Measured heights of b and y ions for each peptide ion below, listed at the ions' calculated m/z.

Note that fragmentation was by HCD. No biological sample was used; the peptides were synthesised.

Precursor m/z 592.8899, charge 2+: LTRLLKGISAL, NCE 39
[
132.1019(57) <y(1)>
203.1390(45) <y(2)>
215.1390(13) <b(2)>
290.1711(16) <y(3)>
299.2078(6) <b(5)²⁺>
363.2552(8) <b(6)²⁺>
371.2401(51) <b(3)>
391.7660(58) <b(7)²⁺>
448.3080(18) <b(8)²⁺>
484.3242(36) <b(4)>
491.8240(21) <b(9)²⁺>
527.3426(21) <b(10)²⁺>
536.3478(24) <y(10)²⁺>
588.3715(10) <y(6)>
597.4083(100) <b(5)>
701.4556(2) <y(7)>
725.5032(94) <b(6)>
782.5247(90) <b(7)>
814.5397(3) <y(8)>
895.6088(38) <b(8)>
970.6407(3) <y(9)>
982.6407(7) <b(9)>
1053.6779(5) <b(10)>
1071.6885(8) <y(10)>
]

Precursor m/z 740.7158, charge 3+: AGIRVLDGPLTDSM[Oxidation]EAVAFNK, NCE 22
[
147.1128(21) <y(1)>
242.1499(6) <b(3)>
261.1557(61) <y(2)>
408.2242(54) <y(3)>
440.2560(43) <b(9)²⁺>
463.2260(14) <y(8)²⁺>
479.2613(100) <y(4)>
496.7980(28) <b(10)²⁺>
506.7420(25) <y(9)²⁺>
547.3218(44) <b(11)²⁺>
564.2555(7) <y(10)²⁺>
578.3297(45) <y(5)>
604.8353(26) <b(12)²⁺>
610.4035(18) <b(6)>
614.7794(47) <y(11)²⁺>
648.3513(27) <b(13)²⁺>
649.3668(28) <y(6)>
719.8478(10) <y(13)²⁺>
721.8690(12) <b(14)²⁺>
725.4304(23) <b(7)>
748.3585(15) <y(14)²⁺>
778.4094(45) <y(7)>
782.4519(44) <b(8)>
786.3903(43) <b(15)²⁺>
821.9089(52) <b(16)²⁺>
871.4431(54) <b(17)²⁺>
906.9617(36) <b(18)²⁺>
925.4448(30) <y(8)>
980.4958(26) <b(19)²⁺>
992.5887(37) <b(10)>
1012.4768(25) <y(9)>
1127.5038(41) <y(10)>
1208.6633(10) <b(12)>
1228.5514(33) <y(11)>
1295.6954(7) <b(13)>
]

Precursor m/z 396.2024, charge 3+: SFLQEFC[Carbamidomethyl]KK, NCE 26
[
147.1128(37) <y(1)>
235.1077(14) <b(2)>
420.2076(16) <y(6)²⁺>
476.7497(100) <y(7)²⁺>
582.3068(12) <y(4)>
711.3494(50) <y(5)>
839.4080(14) <y(6)>
]

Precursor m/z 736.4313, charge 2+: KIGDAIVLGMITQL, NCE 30
[
132.1019(5) <y(1)>
242.1863(3) <b(2)>
260.1605(52) <y(2)>
299.2078(1) <b(3)>
361.2082(60) <y(3)>
405.7578(3) <b(8)²⁺>
414.2347(7) <b(4)>
434.2686(12) <b(9)²⁺>
474.2922(7) <y(4)>
485.2718(7) <b(5)>
499.7888(16) <b(10)²⁺>
556.3308(8) <b(11)²⁺>
598.3559(38) <b(6)>
605.3327(3) <y(5)>
606.8547(28) <b(12)²⁺>
662.3542(9) <y(6)>
670.8840(5) <b(13)²⁺>
697.4243(44) <b(7)>
775.4382(9) <y(7)>
810.5084(44) <b(8)>
867.5298(40) <b(9)>
874.5067(5) <y(8)>
998.5703(100) <b(10)>
1111.6544(72) <b(11)>
1212.7020(31) <b(12)>
1340.7606(3) <b(13)>
]

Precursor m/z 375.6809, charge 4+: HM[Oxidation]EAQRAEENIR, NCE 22
[
175.1190(53) <y(1)>
207.5757(15) <b(3)²⁺>
243.0943(5) <b(4)²⁺>
285.1016(28) <b(2)>
288.2030(55) <y(2)>
385.1741(19) <b(6)²⁺>
402.2459(47) <y(3)>
414.1442(100) <b(3)>
420.6927(7) <b(7)²⁺>
444.2383(17) <y(7)²⁺>
485.2140(68) <b(8)²⁺>
508.2676(79) <y(8)²⁺>
549.7353(49) <b(9)²⁺>
606.7567(17) <b(10)²⁺>
]

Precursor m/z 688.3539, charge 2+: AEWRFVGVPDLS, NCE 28
[
106.0499(1) <y(1)>
201.0870(2) <b(2)>
219.1339(12) <y(2)>
334.1609(2) <y(3)>
387.1663(1) <b(3)>
423.7165(2) <b(7)²⁺>
431.2137(95) <y(4)>
473.2507(4) <b(8)²⁺>
521.7771(1) <b(9)²⁺>
530.2820(2) <y(5)>
543.2674(2) <b(4)>
579.2905(2) <b(10)²⁺>
587.3035(1) <y(6)>
588.3140(1) <y(10)²⁺>
635.8326(2) <b(11)²⁺>
686.3719(1) <y(7)>
690.3358(1) <b(5)>
789.4042(9) <b(6)>
846.4257(7) <b(7)>
945.4941(100) <b(8)>
989.5414(1) <y(9)>
1042.5469(1) <b(9)>
1157.5739(23) <b(10)>
1175.6207(1) <y(10)>
1270.6578(1) <b(11)>
]

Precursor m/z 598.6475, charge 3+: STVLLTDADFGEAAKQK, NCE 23
[
147.1128(2) <y(1)>
189.0870(18) <b(2)>
275.1714(1) <y(2)>
288.1554(14) <b(3)>
401.2395(12) <b(4)>
403.2664(1) <y(3)>
439.7402(2) <y(8)²⁺>
474.3035(1) <y(4)>
497.2536(1) <y(9)²⁺>
514.3235(4) <b(5)>
532.7722(4) <y(10)²⁺>
545.3406(1) <y(5)>
590.2856(13) <y(11)²⁺>
640.8095(56) <y(12)²⁺>
674.3832(1) <y(6)>
697.3515(92) <y(13)²⁺>
731.4046(3) <y(7)>
753.8936(100) <y(14)²⁺>
803.4278(63) <y(15)²⁺>
853.9516(1) <y(16)²⁺>
878.4730(3) <y(8)>
993.5000(1) <y(9)>
1064.5371(1) <y(10)>
1179.5641(1) <y(11)>
1280.6117(1) <y(12)>
]

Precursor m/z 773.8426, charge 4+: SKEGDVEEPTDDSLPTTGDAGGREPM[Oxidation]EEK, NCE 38
[
147.1128(36) <y(1)>
173.0921(2) <b(3)²⁺>
203.1026(10) <y(3)²⁺>
216.1343(31) <b(2)>
276.1554(39) <y(2)>
345.1768(17) <b(3)>
373.1718(10) <b(7)²⁺>
402.1983(6) <b(4)>
405.1980(12) <y(3)>
412.1838(6) <y(11)³⁺>
517.2253(28) <b(5)>
524.7401(3) <y(9)²⁺>
530.9070(14) <y(15)³⁺>
552.2334(4) <y(4)>
560.2586(47) <y(10)²⁺>
594.2568(3) <b(11)²⁺>
616.2937(29) <b(6)>
617.7720(12) <y(11)²⁺>
646.2828(25) <y(12)²⁺>
649.2861(22) <y(5)>
651.7703(3) <b(12)²⁺>
696.8066(46) <y(13)²⁺>
745.3363(33) <b(7)>
747.3304(44) <y(14)²⁺>
778.3287(6) <y(6)>
795.8569(100) <y(15)²⁺>
815.3614(8) <b(24)³⁺>
874.3788(52) <b(8)>
971.4316(4) <b(9)>
991.4513(7) <y(8)>
1048.4728(17) <y(9)>
1072.4794(5) <b(10)>
1119.5099(28) <y(10)>
1187.5062(9) <b(11)>
1234.5369(7) <y(11)>
1291.5583(14) <y(12)>
1302.5332(6) <b(12)>
1374.5930(4) <y(26)²⁺>
1389.5652(11) <b(13)>
1392.6060(10) <y(13)>
1493.6537(5) <y(14)>
]

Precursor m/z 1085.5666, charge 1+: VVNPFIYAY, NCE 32
[
182.0812(3) <y(1)>
199.1441(38) <b(2)>
253.1183(7) <y(2)>
313.1870(100) <b(3)>
410.2398(47) <b(4)>
416.1816(7) <y(3)>
557.3082(47) <b(5)>
670.3923(16) <b(6)>
773.3868(11) <y(6)>
833.4556(5) <b(7)>
904.4927(1) <b(8)>
]

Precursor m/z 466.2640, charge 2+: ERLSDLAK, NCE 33
[
147.1128(92) <y(1)>
218.1499(26) <y(2)>
331.2340(24) <y(3)>
401.7427(12) <y(7)²⁺>
446.2609(6) <y(4)>
601.2940(100) <b(5)>
714.3781(56) <b(6)>
785.4152(55) <b(7)>
]